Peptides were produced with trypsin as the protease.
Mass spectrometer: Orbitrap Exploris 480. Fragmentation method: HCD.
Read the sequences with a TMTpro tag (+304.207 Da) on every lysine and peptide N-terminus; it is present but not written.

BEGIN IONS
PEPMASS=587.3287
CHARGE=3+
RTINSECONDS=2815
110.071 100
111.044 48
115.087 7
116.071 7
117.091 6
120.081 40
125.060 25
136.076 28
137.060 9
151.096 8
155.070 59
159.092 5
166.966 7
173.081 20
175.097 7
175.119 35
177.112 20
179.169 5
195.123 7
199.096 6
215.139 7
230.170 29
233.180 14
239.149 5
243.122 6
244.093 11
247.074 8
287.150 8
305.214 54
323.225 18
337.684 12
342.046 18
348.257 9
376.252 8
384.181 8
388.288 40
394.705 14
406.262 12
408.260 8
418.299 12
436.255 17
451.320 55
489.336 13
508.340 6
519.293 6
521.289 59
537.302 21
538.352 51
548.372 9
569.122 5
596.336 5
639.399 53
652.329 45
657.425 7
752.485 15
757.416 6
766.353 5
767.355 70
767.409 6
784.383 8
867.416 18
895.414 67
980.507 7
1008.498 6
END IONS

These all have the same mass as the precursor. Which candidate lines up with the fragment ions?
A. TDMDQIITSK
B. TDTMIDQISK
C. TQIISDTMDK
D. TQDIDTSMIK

A, peptide TDMDQIITSK. Count of matched b and y ions: 10 for A, 4 for B, 2 for C and 2 for D.

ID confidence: very strong
Explained peaks: b4 767.355, b5 895.414, b2 521.289, y1 451.320, intact tag 305.214, y3 639.399, y2 538.352, b3 652.329, a5 867.416, y4 752.485, b1 406.262, a6 980.507, b6 1008.498